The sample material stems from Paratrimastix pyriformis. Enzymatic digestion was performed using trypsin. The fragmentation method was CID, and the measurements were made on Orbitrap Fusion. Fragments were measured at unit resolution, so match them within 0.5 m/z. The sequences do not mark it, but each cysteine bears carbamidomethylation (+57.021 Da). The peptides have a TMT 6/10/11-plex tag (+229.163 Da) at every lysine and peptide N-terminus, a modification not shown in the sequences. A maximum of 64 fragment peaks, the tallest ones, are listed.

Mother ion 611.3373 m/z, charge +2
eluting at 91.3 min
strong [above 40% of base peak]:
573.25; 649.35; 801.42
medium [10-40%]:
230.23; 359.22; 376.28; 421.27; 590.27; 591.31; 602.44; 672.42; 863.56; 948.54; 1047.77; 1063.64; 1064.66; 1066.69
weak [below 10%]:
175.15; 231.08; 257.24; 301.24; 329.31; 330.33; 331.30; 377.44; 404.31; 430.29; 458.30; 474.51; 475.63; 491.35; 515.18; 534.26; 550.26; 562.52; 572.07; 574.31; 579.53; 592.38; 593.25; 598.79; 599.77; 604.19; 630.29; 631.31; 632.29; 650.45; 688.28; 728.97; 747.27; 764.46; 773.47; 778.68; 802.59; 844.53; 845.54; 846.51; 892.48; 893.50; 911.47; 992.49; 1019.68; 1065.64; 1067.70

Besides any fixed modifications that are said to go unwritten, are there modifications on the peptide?
No modification to report.

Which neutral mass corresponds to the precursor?
1220.660 Da, from (m/z − 1.00728) × 2.

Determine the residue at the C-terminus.
It is arginine (R).

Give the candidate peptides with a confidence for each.
EVDVEFVR (confidence 99%)

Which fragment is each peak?
y1 (175.15), y2-NH3 (257.24), a1 (331.30), b1 (359.22), y3-NH3 (404.31), y3 (421.27), a2 (430.29), b2 (458.30), y4 (550.26), b3 (573.25), b3 M+1 (574.31), prec-H2O++ (602.44), y5-H2O (631.31), y5 (649.35), y5 M+1 (650.45), b4 (672.42), y6 (764.46), a5 (773.47), b5 (801.42), b5 M+1 (802.59), y7-H2O (845.54), y7 (863.56), b6 (948.54)